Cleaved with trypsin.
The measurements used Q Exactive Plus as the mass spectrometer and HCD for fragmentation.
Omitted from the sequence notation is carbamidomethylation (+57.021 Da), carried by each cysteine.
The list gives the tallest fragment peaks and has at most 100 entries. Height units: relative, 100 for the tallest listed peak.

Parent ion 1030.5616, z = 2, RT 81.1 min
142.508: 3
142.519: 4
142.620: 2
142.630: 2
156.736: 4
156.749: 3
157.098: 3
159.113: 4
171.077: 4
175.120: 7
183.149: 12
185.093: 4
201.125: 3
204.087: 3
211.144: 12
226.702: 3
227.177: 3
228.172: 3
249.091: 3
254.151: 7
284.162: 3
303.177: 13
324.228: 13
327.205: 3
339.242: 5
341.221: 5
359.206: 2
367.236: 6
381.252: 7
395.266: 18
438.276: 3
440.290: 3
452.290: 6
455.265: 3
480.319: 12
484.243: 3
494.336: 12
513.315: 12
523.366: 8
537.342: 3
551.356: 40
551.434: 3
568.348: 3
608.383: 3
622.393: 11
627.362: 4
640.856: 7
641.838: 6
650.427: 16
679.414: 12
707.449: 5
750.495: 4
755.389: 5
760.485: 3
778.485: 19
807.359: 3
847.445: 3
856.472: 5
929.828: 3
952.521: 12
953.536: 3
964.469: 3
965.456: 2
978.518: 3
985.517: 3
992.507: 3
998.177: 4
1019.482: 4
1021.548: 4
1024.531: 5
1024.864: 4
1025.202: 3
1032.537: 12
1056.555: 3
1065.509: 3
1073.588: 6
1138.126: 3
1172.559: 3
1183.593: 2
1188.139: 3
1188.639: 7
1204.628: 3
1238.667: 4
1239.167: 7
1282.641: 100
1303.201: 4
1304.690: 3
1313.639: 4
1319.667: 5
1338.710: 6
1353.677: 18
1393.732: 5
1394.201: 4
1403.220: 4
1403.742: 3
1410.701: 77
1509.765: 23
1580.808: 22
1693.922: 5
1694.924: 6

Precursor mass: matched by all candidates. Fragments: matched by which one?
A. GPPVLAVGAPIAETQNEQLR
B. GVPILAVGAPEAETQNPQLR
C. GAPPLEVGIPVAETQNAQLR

Answer: B
Count the b and y ions that match: 2 for A, 22 for B and 1 for C.

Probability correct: 99%
Fragment annotation: [(157.098, "b2"), (175.120, "y1"), (183.149, "int. PI-CO"), (211.144, "int. PI"), (227.177, "int. IL"), (254.151, "b3"), (324.228, "int. PIL"), (339.242, "a4"), (341.221, "int. LAVG"), (367.236, "b4"), (395.266, "int. PILA"), (480.319, "b5"), (494.336, "int. PILAV"), (513.315, "y4"), (523.366, "a6"), (551.356, "b6"), (627.362, "y5"), (650.427, "b7"), (707.449, "b8"), (750.495, "a9"), (755.389, "y14^2"), (760.485, "b9-H2O"), (778.485, "b9"), (847.445, "y16^2"), (856.472, "y7"), (952.521, "y18^2"), (985.517, "y8"), (1021.548, "parent-H2O^2"), (1056.555, "y9"), (1282.641, "y11"), (1353.677, "y12"), (1410.701, "y13"), (1509.765, "y14"), (1580.808, "y15")]